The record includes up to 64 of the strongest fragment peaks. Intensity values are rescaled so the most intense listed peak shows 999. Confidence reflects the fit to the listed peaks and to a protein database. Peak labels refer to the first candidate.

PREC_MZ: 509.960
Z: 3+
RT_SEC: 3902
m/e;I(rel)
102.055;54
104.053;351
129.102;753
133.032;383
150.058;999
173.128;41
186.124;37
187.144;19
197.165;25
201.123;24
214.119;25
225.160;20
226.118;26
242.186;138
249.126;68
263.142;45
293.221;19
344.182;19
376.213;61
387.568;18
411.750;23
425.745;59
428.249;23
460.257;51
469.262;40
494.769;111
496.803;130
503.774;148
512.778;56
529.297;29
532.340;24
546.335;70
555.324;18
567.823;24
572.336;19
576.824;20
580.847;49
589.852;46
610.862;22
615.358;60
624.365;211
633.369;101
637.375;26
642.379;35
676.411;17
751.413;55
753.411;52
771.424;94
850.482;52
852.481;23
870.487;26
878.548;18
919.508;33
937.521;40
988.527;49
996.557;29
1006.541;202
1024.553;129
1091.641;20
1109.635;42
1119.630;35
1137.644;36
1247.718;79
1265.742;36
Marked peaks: imm M (104.053) | y(1) (150.058) | internal SI-CO (173.128) | internal VN-CO (186.124) | internal SI (201.123) | internal VN (214.119) | b(2)-NH3 (225.160) | internal PQ (226.118) | b(2) (242.186) | y(2) (263.142) | b(9)++ (496.803) | b(10)++ (546.335) | b(11)-H2O++ (580.847) | b(11)++ (589.852) | b(12)-H2O++ (624.365) | b(12)++ (633.369) | internal PQGRVV (637.375) | b(8) (878.548) | b(12)-H2O (1247.718)
Matches:
1) IKPQGRVVNVSSIM (prob. 0.98)
PTMs: none; Chemical formula: C66H118N20O19S; Theoretical neutral mass: 1526.8603 Da; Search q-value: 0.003; Taxon: Homo sapiens; Measured neutral mass: 1526.858 Da; Cleavage: one end was not made by the enzyme

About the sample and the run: The sample is from Homo sapiens. Protease for the digest: chymotrypsin. Which instrument and fragmentation? Q Exactive Plus and HCD.